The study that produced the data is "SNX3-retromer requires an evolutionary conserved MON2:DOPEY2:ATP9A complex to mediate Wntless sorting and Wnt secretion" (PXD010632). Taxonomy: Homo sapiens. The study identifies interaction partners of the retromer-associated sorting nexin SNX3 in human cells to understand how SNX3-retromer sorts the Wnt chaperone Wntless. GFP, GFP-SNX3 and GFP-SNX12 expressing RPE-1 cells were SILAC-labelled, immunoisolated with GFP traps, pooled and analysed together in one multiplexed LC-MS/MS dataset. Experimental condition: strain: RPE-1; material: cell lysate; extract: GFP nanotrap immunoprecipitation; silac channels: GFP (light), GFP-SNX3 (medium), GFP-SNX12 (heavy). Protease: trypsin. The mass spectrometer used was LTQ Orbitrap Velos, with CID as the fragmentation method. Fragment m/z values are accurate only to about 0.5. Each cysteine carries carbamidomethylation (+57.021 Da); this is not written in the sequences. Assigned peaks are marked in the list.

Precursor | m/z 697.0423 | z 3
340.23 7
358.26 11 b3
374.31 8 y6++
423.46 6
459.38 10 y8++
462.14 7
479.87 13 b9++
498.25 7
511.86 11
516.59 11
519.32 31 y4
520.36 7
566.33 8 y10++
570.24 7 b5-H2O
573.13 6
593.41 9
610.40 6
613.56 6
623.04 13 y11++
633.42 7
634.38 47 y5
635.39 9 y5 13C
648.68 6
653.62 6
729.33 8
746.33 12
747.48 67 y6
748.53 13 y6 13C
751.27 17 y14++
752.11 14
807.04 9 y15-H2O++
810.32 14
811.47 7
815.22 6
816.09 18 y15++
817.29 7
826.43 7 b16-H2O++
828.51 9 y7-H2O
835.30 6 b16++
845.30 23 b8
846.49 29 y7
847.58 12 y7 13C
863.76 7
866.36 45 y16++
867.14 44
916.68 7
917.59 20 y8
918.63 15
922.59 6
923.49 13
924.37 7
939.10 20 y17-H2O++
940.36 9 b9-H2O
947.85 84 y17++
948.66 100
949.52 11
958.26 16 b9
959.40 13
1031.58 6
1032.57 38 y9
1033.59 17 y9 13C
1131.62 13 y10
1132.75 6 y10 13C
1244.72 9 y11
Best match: GHYTEGAELVDAVLDVVR[Label:13C(6)15N(4)]K[Label:13C(6)15N(2)] - 99%
Mods: a heavy SILAC label on R18 and a heavy SILAC label on K19
Chemical formula: C79[13C]12H147N19[15N]6O30
Explained intensity: 62%
Cleavages seen: 13 of 18
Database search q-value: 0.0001
Stretches of unproven order: G1-H2, G6-E8, V17-K19